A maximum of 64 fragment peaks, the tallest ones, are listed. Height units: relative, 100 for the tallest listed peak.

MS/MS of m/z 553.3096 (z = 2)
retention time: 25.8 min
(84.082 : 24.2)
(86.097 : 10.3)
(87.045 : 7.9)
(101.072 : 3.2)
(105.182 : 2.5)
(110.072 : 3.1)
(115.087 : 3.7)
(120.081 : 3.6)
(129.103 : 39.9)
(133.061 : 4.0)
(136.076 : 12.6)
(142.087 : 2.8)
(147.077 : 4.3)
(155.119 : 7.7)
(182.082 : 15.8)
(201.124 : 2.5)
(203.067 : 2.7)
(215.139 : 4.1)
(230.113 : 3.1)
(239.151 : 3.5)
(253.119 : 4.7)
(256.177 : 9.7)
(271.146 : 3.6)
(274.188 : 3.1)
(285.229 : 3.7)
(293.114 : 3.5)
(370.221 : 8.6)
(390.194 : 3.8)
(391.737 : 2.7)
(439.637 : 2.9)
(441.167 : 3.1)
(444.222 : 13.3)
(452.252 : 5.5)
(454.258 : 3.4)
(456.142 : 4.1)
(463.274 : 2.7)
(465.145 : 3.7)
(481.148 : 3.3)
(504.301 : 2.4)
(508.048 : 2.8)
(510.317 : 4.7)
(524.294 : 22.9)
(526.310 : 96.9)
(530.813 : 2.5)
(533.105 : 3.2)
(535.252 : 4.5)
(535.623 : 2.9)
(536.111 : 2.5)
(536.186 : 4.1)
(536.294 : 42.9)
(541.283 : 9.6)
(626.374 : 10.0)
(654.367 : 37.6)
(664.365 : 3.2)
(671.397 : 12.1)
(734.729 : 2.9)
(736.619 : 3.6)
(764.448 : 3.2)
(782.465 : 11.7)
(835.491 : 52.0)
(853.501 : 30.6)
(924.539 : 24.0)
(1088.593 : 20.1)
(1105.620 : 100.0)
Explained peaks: imm(K-NH3) 84.08; imm(L/I) 86.10; a1 101.07; imm(Y) 136.08; y1 182.08; y2 253.12; b4²⁺ 271.15; b6²⁺ 391.74; y4 452.25; b8-NH3²⁺ 454.26; internal RQQI 526.31; b4 541.28; a5 626.37; b5 654.37; b6-H2O 764.45; b6 782.47; b7-H2O 835.49; b7 853.50; b8 924.54; parent 1105.62
Suggested sequence: QRQQIKAAY, probability 0.99
Molecular formula: C48H80N16O14 | Mass error: +0.6 ppm | Share of listed intensity explained: 61% | Bond coverage: 5 of 8 | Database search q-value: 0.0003 | Source protein: Annexin A1 (ANXA1, P04083) | Location: 76-84 | Organism: Homo sapiens | Neutral mass: 1104.605 Da

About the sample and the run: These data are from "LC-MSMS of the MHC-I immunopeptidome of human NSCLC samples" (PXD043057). Sample from Homo sapiens. Recorded for this sample: material: lung tumor tissue; clinical group: non-small cell lung carcinoma; extract: MHC class I immunoprecipitation (W6/32), eluted peptides. Undigested sample; no protease applied. The data come from orbitrap.